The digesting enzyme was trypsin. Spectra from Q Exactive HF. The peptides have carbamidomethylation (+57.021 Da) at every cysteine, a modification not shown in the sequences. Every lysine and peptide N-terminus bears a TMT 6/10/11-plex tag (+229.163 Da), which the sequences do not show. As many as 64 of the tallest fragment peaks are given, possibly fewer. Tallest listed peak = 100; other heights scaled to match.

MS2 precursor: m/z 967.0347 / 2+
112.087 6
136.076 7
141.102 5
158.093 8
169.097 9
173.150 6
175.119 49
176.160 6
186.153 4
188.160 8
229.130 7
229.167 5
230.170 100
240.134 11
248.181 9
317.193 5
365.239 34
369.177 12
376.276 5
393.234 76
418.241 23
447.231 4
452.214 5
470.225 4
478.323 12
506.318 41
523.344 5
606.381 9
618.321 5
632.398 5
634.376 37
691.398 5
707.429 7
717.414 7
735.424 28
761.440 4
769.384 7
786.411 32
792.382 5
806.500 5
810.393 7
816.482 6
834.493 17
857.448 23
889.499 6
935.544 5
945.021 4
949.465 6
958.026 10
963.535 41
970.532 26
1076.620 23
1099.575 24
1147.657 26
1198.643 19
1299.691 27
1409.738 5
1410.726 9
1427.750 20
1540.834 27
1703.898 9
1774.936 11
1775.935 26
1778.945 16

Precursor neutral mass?
With 1.00728 as the proton mass, (m/z − 1.00728) × 2 = 1932.055 Da.

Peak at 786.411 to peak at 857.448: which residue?
Subtraction gives 71.037, which matches the residue mass of alanine (A) (71.037).

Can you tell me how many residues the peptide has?
Residues: 16.

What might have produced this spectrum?
YLQTVELAPAAETAAR
Match confidence: 0.99

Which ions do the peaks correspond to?
112.087 [immonium R-17] | 136.076 [immonium Y] | 141.102 [int(AP-28)] | 158.093 [y1-17] | 169.097 [int(AP)] | 175.119 [y1] | 229.130 [y2-17] | 230.170 [cleaved tag] | 240.134 [int(APA)] | 317.193 [y3] | 365.239 [a1] | 369.177 [int(PAAE)] | 393.234 [b1] | 418.241 [y4] | 470.225 [int(PAAET)] | 478.323 [a2] | 506.318 [b2] | 606.381 [a3] | 618.321 [y6] | 634.376 [b3] | 707.429 [a4] | 717.414 [b4-18] | 735.424 [b4] | 769.384 [y8-17] | 786.411 [y8] | 806.500 [a5] | 816.482 [b5-18] | 834.493 [b5] | 857.448 [y9] | 935.544 [a6] | 958.026 [precursor-18^2] | 963.535 [b6] | 970.532 [y10] | 1076.620 [b7] | 1099.575 [y11] | 1147.657 [b8] | 1198.643 [y12] | 1299.691 [y13] | 1409.738 [y14-18] | 1410.726 [y14-17] | 1427.750 [y14] | 1540.834 [y15]

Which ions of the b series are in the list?
b1, b2, b3, b4, b5, b6, b7 and b8.

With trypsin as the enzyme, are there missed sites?
There are none.